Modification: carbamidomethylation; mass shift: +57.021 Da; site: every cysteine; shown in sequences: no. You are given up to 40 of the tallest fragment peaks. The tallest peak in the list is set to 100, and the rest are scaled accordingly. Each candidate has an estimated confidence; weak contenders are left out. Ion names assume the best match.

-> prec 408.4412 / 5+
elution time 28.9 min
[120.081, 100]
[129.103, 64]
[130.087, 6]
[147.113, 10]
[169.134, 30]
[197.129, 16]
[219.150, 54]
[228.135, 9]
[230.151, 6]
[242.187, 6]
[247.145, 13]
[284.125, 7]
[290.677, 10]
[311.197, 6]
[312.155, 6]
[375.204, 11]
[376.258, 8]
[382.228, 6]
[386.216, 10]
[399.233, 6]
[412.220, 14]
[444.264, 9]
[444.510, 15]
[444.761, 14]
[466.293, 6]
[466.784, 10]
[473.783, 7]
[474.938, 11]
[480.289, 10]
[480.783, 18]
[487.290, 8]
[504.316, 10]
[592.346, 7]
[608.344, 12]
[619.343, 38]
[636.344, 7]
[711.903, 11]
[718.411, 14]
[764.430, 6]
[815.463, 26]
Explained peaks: 147.11 [y1], 376.26 [y3], 504.32 [y4], 619.34 [y5], 718.41 [y6], 815.46 [y7], 711.90 [y13²⁺], 474.94 [y13³⁺], 247.15 [b2], 375.20 [b3], 129.10 [y1-H2O], 130.09 [y1-NH3], 487.29 [y4-NH3], 399.23 [y7-H2O²⁺], 219.15 [a2], 169.13 [int PV-CO], 197.13 [int PV], 228.14 [int VQ], 230.15 [int TK], 242.19 [int LK], 284.13 [int PGE], 312.16 [int PVD], 412.22 [int KPGE], 608.34 [int PGEKPV], 120.08 [imm. F]
First choice: FVQLKPGEKPVPVDQTKK
Estimated probability: 99%
Modified residues: none
Chemical formula: C94H156N24O26
Mass error: +3.6 ppm
Backbone bonds with an ion: 9 of 17
Protein: Mediator of RNA polymerase II transcription subunit 6 (MED6, O75586)
Taxon: Homo sapiens
Precursor neutral mass: 2037.170 Da
Order taken from the database: F1-V2, L4-K5, P6-V11, T16-K17

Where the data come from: Sample: Homo sapiens. The proteins had been digested by trypsin. Peptide fragmentation: HCD.